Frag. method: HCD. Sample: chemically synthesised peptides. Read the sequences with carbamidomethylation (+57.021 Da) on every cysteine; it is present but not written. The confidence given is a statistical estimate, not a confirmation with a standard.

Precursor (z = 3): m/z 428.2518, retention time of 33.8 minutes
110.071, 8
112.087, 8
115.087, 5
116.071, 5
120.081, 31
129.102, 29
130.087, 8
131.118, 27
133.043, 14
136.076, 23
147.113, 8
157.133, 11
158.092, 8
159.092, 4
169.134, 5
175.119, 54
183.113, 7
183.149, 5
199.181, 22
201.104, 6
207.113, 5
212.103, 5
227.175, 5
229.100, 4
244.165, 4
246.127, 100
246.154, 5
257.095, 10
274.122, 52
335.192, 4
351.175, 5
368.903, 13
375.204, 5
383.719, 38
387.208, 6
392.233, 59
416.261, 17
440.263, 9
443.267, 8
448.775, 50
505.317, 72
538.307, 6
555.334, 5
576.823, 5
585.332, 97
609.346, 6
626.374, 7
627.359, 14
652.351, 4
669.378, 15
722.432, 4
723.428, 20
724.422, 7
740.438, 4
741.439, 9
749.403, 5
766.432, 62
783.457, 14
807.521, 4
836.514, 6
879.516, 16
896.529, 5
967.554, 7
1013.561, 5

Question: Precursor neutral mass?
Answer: It comes to 1281.734 Da, via (m/z − 1.00728) × 3.

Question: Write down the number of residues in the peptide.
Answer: The peptide has 11 residues.

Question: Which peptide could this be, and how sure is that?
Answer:
#1 ICILPNRGLAR - very high

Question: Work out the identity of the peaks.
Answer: y1 +R = 175.119, y2 +A = 246.154, y4 +GL = 416.261, y7 +PNR = 783.457, y7²⁺ = 392.233, y8²⁺ +L = 448.775, y9²⁺ +I = 505.317, y10²⁺ +C = 585.332, b2 +IC = 274.122, b3 +I = 387.208, y1-NH3 = 158.092, y5-NH3 = 555.334, y6-NH3 = 669.378, y6-NH3²⁺ = 335.192, y7-NH3 = 766.432, y7-NH3²⁺ = 383.719, y8-NH3 = 879.516, y8-NH3²⁺ = 440.263, y10-NH3²⁺ = 576.823, a2 = 246.127, internal IL-CO = 199.181, internal PN = 212.103, internal IL = 227.175, internal PNRGL = 538.307, internal PNRGLA = 609.346, immonium R-NH3 = 112.087, immonium C(cam) = 133.043

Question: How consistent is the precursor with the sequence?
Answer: The expected m/z is 428.2519, making the error -0.3 ppm.

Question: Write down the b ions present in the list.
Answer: b2 and b3.

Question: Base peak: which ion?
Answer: m/z 246.127 is due to a2, that is, the first 2 residues (IC), charge 1+, minus CO.

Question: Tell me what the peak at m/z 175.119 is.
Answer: It is y1 at m/z 175.119: the last residue (R), charge 1+.